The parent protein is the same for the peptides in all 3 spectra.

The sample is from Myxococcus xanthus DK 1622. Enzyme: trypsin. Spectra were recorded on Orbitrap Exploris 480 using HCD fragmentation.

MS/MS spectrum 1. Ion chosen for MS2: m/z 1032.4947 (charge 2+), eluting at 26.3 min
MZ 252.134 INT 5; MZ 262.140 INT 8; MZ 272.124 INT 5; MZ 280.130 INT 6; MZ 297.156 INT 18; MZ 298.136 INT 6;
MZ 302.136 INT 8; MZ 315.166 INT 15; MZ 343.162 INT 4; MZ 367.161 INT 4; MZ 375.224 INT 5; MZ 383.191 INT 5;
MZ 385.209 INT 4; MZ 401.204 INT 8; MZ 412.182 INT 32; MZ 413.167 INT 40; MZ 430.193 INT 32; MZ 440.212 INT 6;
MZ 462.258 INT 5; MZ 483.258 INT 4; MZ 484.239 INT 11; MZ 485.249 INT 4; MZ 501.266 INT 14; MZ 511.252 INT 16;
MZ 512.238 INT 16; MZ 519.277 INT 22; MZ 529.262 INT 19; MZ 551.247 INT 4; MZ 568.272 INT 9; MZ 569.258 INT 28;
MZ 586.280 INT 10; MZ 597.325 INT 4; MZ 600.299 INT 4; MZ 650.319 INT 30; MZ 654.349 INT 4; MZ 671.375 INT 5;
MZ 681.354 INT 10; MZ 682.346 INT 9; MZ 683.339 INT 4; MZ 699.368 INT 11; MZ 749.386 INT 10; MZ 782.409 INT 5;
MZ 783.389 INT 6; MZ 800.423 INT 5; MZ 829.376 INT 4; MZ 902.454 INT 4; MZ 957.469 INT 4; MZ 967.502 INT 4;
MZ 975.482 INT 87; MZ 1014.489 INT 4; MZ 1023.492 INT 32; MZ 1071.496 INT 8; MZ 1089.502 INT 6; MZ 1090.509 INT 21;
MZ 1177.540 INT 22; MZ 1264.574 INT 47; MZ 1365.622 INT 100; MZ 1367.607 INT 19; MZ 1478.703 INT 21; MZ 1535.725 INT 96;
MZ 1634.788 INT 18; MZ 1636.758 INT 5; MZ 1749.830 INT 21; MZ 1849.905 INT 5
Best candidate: QSVDVGITSSDPEVMGSLDK, probability 99%
Fragment assignments: 262.14 (y2+); 375.22 (y3+); 462.26 (y4+); 519.28 (y5+); 650.32 (y6+); 749.39 (y7+); 975.48 (y9+); 1090.51 (y10+); 1177.54 (y11+); 1264.57 (y12+); 1365.62 (y13+); 1478.70 (y14+); 1535.73 (y15+); 1634.79 (y16+); 1749.83 (y17+); 315.17 (b3+); 430.19 (b4+); 529.26 (b5+); 586.28 (b6+); 699.37 (b7+); 800.42 (b8+); 1089.50 (b11+); 501.27 (y5-H2O+); 297.16 (b3-H2O+); 298.14 (b3-NH3+); 412.18 (b4-H2O+); 413.17 (b4-NH3+); 511.25 (b5-H2O+); 512.24 (b5-NH3+); 568.27 (b6-H2O+); 569.26 (b6-NH3+); 681.35 (b7-H2O+); 682.35 (b7-NH3+); 782.41 (b8-H2O+); 783.39 (b8-NH3+); 1071.50 (b11-H2O+); 671.38 (a7+); 1023.49 (precursor-H2O++); 272.12 (int(DVG)); 302.14 (int(SVD)); 385.21 (int(DVGI)); 401.20 (int(SVDV))

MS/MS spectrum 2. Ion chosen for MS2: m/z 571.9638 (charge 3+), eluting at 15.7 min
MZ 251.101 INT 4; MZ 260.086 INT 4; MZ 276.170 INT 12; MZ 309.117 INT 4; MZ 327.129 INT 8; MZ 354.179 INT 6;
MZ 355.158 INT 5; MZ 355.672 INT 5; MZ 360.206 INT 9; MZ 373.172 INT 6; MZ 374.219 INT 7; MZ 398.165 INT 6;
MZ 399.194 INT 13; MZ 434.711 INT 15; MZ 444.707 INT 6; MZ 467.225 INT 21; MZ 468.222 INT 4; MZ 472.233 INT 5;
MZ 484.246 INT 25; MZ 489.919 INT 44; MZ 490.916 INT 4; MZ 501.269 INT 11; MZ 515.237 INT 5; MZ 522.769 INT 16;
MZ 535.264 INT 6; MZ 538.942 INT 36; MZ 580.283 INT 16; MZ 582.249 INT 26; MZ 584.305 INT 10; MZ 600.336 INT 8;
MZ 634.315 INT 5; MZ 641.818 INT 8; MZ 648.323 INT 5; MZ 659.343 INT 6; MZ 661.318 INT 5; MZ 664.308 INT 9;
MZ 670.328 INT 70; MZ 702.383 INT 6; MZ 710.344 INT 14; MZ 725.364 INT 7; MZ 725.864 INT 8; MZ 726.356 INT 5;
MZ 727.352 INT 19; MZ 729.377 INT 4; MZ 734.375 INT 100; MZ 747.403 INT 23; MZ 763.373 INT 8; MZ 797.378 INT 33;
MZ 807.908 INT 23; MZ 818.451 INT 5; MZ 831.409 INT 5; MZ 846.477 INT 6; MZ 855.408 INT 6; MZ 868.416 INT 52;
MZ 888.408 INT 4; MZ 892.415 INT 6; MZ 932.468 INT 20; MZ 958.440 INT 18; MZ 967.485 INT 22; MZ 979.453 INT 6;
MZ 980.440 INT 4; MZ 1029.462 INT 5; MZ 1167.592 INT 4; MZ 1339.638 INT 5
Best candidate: VFKGDSLVASKDYER, probability 99%
Fragment assignments: 467.23 (y3+); 582.25 (y4+); 710.34 (y5+); 355.67 (y5++); 797.38 (y6+); 399.19 (y6++); 868.42 (y7+); 434.71 (y7++); 967.49 (y8+); 484.25 (y8++); 1167.59 (y10+); 584.31 (y10++); 641.82 (y11++); 1339.64 (y12+); 670.33 (y12++); 734.38 (y13++); 489.92 (y13+++); 807.91 (y14++); 538.94 (y14+++); 634.32 (b6+); 747.40 (b7+); 846.48 (b8+); 661.32 (y12-H2O++); 725.36 (y13-H2O++); 725.86 (y13-NH3++); 260.09 (int(GDS)); 276.17 (int(FK)); 373.17 (int(GDSL))

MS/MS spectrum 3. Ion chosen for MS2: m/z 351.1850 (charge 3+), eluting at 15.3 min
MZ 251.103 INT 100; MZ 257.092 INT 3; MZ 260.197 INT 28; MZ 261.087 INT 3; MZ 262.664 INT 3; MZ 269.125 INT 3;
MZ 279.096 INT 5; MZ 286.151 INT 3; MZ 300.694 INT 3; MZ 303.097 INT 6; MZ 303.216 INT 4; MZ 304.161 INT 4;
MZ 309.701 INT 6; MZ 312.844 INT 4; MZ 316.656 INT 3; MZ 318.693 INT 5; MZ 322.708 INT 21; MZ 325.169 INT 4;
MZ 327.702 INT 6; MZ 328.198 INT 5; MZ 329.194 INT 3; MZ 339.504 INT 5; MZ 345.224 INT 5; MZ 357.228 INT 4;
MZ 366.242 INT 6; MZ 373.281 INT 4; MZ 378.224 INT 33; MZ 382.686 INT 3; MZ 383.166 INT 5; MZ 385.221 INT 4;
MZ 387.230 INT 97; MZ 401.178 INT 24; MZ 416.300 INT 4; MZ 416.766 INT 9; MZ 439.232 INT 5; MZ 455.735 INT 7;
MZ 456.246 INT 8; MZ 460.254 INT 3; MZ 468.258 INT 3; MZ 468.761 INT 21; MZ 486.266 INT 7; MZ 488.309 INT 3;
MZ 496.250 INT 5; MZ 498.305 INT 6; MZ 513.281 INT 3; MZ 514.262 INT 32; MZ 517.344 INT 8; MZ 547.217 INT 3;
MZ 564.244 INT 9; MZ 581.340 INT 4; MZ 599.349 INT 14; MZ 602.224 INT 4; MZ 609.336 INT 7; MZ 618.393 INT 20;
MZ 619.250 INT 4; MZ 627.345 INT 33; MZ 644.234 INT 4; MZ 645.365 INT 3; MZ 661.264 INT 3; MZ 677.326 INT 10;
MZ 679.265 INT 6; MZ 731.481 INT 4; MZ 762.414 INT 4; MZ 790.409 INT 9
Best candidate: DYERDIIK, probability 99%
Fragment assignments: 260.20 (y2+); 373.28 (y3+); 488.31 (y4+); 322.71 (y5++); 387.23 (y6++); 468.76 (y7++); 312.84 (y7+++); 279.10 (b2+); 564.24 (b4+); 679.27 (b5+); 378.22 (y6-H2O++); 261.09 (b2-H2O+); 547.22 (b4-NH3+); 661.26 (b5-H2O+); 251.10 (a2+); 286.15 (int(ER)); 383.17 (int(ERD-H2O)); 385.22 (int(RDI)); 401.18 (int(ERD)); 498.31 (int(RDII)); 514.26 (int(ERDI))
Probable co-eluting peptide: KQAQITLTTIKR [z=4] - 303.22 (y2+); 328.20 (b3+); 416.30 (y3+); 517.34 (y4+); 618.39 (y5+); 731.48 (y6+)

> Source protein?
FHA domain/TonB domain protein (MXAN_4867, Q1D2U8).

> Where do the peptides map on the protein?
VFKGDSLVASKDYER (9-23), DYERDIIK (20-27), QSVDVGITSSDPEVMGSLDK (527-546).

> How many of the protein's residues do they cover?
They account for 39 of the protein's 640 residues (6%).